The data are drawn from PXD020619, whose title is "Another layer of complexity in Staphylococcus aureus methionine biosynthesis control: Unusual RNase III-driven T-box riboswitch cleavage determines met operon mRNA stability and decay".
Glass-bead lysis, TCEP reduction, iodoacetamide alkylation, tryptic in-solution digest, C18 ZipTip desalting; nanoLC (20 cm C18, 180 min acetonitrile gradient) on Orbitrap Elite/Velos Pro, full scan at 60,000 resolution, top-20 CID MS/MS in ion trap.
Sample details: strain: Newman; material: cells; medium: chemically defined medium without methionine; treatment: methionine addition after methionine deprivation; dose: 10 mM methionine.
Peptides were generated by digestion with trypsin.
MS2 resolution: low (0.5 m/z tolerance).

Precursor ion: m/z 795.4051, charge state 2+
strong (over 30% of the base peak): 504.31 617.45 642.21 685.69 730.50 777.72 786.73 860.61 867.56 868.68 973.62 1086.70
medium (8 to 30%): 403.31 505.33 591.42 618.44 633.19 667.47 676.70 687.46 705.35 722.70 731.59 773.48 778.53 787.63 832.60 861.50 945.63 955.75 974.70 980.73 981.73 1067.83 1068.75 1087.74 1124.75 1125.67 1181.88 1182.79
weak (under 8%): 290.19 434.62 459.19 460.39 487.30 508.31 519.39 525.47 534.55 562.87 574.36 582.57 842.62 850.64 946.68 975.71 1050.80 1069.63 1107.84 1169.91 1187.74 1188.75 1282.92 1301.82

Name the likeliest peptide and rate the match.
GYSTGGSLHIITNNR
Chance of being right: 99%

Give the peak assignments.
290.19: b3-H2O
403.31: y3
504.31: y4
525.47: y9-H2O^2+
534.55: y9^2+
562.87: y10^2+
591.42: y11^2+
617.45: y5
618.44: y5 isotope
633.19: y12-H2O^2+
642.21: y12^2+
676.70: y13-H2O^2+
685.69: y13^2+
705.35: b8-H2O
730.50: y6
731.59: y6 isotope
786.73: precursor-H2O^2+
842.62: b9-H2O
850.64: y7-NH3
860.61: b9
861.50: b9 isotope
867.56: y7
868.68: y7 isotope
945.63: a10
973.62: b10
974.70: b10 isotope
980.73: y8
981.73: y8 isotope
1050.80: y9-NH3
1067.83: y9
1068.75: y9 isotope
1086.70: b11
1087.74: b11 isotope
1107.84: y10-NH3
1124.75: y10
1125.67: y10 isotope
1181.88: y11
1182.79: y11 isotope
1187.74: b12
1282.92: y12
1301.82: b13

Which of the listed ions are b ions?
b9, b10, b11, b12 and b13.